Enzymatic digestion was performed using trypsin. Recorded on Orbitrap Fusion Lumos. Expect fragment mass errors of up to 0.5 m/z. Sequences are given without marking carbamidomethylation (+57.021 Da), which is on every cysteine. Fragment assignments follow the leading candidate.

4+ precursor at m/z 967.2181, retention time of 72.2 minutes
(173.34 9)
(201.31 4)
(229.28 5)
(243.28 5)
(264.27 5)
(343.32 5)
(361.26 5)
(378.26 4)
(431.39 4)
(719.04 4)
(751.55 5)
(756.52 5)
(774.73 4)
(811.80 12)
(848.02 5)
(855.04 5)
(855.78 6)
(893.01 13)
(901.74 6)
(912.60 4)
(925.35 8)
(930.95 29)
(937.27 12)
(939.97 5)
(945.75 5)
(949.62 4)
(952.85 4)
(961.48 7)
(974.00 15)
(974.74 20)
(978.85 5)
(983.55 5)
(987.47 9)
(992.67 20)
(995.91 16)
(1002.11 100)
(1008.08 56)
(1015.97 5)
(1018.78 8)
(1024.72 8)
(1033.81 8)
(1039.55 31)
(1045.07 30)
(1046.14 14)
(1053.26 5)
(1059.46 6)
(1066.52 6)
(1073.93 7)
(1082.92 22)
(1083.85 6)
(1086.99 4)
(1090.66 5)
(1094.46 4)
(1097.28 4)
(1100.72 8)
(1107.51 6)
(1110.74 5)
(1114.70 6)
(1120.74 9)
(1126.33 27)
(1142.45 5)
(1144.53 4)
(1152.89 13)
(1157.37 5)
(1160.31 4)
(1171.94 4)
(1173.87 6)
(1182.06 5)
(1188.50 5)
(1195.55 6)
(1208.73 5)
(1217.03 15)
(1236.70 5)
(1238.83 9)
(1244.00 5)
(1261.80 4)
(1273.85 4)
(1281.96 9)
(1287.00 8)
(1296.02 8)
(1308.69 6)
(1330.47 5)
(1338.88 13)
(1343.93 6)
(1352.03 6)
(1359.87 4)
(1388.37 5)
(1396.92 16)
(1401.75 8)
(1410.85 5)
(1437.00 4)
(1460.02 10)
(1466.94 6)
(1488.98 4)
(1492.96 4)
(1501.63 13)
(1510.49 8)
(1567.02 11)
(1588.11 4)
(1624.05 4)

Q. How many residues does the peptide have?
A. It contains 33 residues.

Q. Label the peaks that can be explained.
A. 264.27 is y2, 378.26 is y3, 201.31 is b2, 1100.72 is b10, 1308.69 is b12, 961.48 is b17 2+, 1152.89 is b20 2+, 811.80 is b21 3+, 1281.96 is b22 2+, 1338.88 is b23 2+, 893.01 is b23 3+, 1567.02 is b27 2+, 1045.07 is b27 3+, 1082.92 is b28 3+, 1501.63 is b26-H2O 2+, 1039.55 is b27-H2O 3+ or b27-NH3 3+, 1460.02 is b25 2+ or y25-H2O 2+

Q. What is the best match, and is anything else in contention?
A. SIDDLEEKVAHAKEENLNMHQMLDQTLLELNNM
Chance of being right: 99%

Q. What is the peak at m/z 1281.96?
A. You are looking at b22 2+ at m/z 1281.96, which corresponds to the first 22 residues (SIDDLEEKVAHAKEENLNMHQM), charge 2+.

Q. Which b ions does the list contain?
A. b2, b10, b12, b17, b20, b21, b22, b23, b27 and b28.